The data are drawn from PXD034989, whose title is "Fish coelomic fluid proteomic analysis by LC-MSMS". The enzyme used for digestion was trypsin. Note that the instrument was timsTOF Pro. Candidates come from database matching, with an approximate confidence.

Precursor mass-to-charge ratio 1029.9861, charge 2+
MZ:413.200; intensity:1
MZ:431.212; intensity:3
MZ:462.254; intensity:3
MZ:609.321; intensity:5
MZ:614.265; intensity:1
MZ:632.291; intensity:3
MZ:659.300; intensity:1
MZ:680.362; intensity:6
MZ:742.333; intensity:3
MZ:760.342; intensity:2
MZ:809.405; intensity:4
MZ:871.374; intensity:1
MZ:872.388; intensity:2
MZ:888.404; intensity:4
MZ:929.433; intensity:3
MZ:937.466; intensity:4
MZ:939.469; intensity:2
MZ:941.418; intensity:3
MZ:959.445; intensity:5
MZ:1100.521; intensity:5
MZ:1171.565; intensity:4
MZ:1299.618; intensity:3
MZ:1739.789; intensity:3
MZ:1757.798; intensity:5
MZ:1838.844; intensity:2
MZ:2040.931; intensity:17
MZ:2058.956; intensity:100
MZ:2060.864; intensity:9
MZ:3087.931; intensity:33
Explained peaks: b4-H2O (413.20) | b4 (431.21) | y4 (462.25) | y5 (609.32) | b6 (632.29) | y6 (680.36) | b7-H2O (742.33) | b7 (760.34) | y7 (809.41) | b8-NH3 (871.37) | b8 (888.40) | y8 (937.47) | b9-H2O (941.42) | b9 (959.45) | y9 (1100.52) | y10 (1171.57) | y11 (1299.62) | y15-H2O (1739.79) | y15 (1757.80) | y16-H2O (1838.84) | prec (2058.96)
Proposed peptides: {"TTVENSQQAYQEAFDISK": "99%"}
PTMs: none
Calculated monoisotopic mass: 2057.9542 Da
Precursor mass error: +1.7 ppm
Residues the ladder does not order: T1-V3, N5-S6, D15-K18